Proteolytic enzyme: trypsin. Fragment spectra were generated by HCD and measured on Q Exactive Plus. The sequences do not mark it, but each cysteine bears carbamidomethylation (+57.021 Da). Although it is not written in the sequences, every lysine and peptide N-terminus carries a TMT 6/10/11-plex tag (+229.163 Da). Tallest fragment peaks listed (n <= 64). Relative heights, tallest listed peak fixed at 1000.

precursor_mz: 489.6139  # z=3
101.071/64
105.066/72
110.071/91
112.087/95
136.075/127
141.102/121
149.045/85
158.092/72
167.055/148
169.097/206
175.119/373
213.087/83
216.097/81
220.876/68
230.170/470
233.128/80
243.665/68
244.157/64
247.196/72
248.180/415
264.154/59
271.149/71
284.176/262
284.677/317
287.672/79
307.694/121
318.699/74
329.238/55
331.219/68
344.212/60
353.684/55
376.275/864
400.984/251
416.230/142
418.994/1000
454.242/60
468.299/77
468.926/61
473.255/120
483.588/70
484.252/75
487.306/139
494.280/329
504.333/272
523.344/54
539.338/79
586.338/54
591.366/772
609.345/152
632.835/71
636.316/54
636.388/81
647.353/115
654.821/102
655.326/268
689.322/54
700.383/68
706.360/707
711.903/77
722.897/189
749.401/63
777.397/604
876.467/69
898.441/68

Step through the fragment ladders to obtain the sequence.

In neutral form, the 3+ precursor at m/z 489.6139 has a mass of 1465.820 Da.

y ladder from the C-terminus, baseline water + proton = 19.018:
y1 376.275: +357.257 = K(+229.16)
y2 504.333: +128.058 = Q
y3 591.366: +87.033 = S
From the final y ion to the whole peptide (MH+): 875.46 = an open gap

Stepping through the b ions from the N-terminus, beginning from a proton (1.007):
b1 331.219: +330.212 = T with the terminal +229.16
b2 494.280: +163.061 = Y
b4 706.360: +212.080 = a gap, perhaps D + P
b5 777.397: +71.037 = A
b6 876.467: +99.070 = V
From the final b ion to the full peptide (MH+, water subtracted): 572.35 = an open gap

The steps fix TY[gap 212.080]AVSQK, where a mass stands for residues that they leave open.

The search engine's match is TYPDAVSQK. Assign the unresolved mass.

PD weighs 212.080, for the gap of 212.080.
Peptide mass: 1465.818 Da (calculated).

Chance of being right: 0.99
Peak identities: 101.07: imm Q; 136.08: imm Y; 230.17: whole tag; 244.16: y_2-NH3^2; 287.67: y_3-NH3^2; 331.22: b_1; 376.28: y_1; 487.31: y_2-NH3; 494.28: b_2; 504.33: y_2; 591.37: y_3; 706.36: b_4; 749.40: a_5; 777.40: b_5; 876.47: b_6